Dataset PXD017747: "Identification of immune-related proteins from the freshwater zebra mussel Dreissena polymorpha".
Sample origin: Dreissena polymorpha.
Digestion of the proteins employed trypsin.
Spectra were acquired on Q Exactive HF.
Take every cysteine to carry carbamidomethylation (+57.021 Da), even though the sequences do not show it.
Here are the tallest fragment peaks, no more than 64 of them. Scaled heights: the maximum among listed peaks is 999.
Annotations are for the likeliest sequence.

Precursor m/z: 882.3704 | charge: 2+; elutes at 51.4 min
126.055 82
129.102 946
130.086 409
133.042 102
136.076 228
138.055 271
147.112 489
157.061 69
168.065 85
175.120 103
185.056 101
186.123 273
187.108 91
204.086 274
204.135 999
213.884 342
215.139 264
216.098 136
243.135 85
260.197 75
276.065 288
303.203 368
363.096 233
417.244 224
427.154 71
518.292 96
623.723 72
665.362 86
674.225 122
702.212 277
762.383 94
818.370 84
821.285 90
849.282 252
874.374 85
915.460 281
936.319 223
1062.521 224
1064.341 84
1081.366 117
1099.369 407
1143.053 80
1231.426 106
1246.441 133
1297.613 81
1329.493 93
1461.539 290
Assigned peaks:
* 129.102 = y1-H2O
* 130.086 = y1-NH3
* 133.042 = a1
* 136.076 = Y immonium
* 147.112 = y1
* 186.123 = y2-H2O
* 187.108 = y2-NH3
* 204.135 = y2
* 216.098 = int TN
* 276.065 = b2
* 303.203 = y3
* 363.096 = b3
* 417.244 = y4
* 518.292 = y5
* 665.362 = y6
* 1081.366 = b9-H2O
* 1099.369 = b9
* 1246.441 = b10
* 1329.493 = b11-H2O
* 1461.539 = b12
What it could be:
  CDSPNNYTM(ox)FTNVGK, probability 95%
Molecular formula: C73H110N20O27S2
Calculated mass: 1762.7291 Da
Precursor error: -1.6 ppm
Bond coverage: 8 of 14
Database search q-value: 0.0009
Protein: Uncharacterized protein (DPMN_121836, A0A9D4GNJ1)
Location: 405-419
Species: Dreissena polymorpha
Measured neutral mass: 1762.726 Da
Peptide ends: one end was not made by the enzyme
Order not fixed by the main ion series: C1-D2, P4-M9